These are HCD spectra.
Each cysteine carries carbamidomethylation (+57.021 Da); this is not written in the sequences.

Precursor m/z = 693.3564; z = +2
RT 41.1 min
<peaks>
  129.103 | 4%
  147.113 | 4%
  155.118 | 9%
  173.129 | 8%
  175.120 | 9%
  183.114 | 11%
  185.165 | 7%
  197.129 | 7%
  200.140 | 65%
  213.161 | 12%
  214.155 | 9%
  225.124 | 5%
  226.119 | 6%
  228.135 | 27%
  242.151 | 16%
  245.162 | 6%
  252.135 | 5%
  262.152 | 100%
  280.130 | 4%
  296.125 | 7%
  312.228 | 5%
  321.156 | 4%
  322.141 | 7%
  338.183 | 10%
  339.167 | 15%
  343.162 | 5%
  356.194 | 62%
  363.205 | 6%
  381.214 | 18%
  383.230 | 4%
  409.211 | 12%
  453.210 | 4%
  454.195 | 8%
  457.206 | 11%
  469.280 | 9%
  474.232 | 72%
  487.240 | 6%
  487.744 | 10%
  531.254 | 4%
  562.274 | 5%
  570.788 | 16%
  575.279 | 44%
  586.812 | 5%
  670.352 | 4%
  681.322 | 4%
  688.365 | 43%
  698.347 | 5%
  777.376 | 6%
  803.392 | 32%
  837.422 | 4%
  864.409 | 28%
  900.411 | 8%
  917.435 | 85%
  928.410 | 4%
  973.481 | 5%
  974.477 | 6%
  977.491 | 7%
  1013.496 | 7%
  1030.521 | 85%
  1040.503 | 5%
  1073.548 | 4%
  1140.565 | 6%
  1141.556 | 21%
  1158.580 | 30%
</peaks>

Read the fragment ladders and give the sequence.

The precursor ion (m/z 693.3564, charge 2+) has a neutral mass of 1384.698 Da.

We read the y series from the C-terminus, starting from water plus a proton (19.018):
y1 175.120: +156.102 = R
y2 262.152: +87.032 = S
y4 474.232: +212.080 = a gap that may be D + P (this step gives no order)
y5 575.279: +101.047 = T
y6 688.365: +113.086 = L/I
y7 803.392: +115.027 = D
y8 917.435: +114.043 = N
y9 1030.521: +113.086 = L/I
y10 1158.580: +128.059 = Q
From the final y ion to the full peptide (MH+): 227.13 = a gap that may be A + R, or L/I + N, or Q + V (this step gives no order)

Stepping through the b ions from the N-terminus, beginning from a proton (1.007):
b2 228.135: +227.128 = a gap that may be A + R, or L/I + N, or Q + V (this step gives no order)
b3 356.194: +128.059 = Q
b4 469.280: +113.086 = L/I
b6 698.347: +229.067 = a gap that may be D + N (this step gives no order)

Putting the steps together: <gap 227.128>QLNDLT<gap 212.080>SR. This is not a full sequence. Read L as L or I.

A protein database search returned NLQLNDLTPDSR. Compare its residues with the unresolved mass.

227.128 Da is NL, whose residues add up to 227.127.
212.080 Da is PD, whose residues add up to 212.080.
The whole peptide comes to 1384.695 Da, against 1384.698 measured.

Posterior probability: 0.99
Peaks accounted for: y2 = 262.15; y8 = 917.44; y9 = 1030.52; y4 = 474.23; a2 = 200.14; b3 = 356.19; y5 = 575.28; y6 = 688.37; y7 = 803.39; y10 = 1158.58; b2 = 228.14; y10-NH3 = 1141.56; y10-H2O++ = 570.79; internal-LQ = 242.15; b3-NH3 = 339.17; y4-NH3 = 457.21; b3-H2O = 338.18; b4 = 469.28; y1 = 175.12; internal-LQ-CO = 214.16; y8-NH3 = 900.41; y9-NH3 = 1013.50; y10-H2O = 1140.57; b6 = 698.35; internal-LND = 343.16; y6-H2O = 670.35; b6-NH3 = 681.32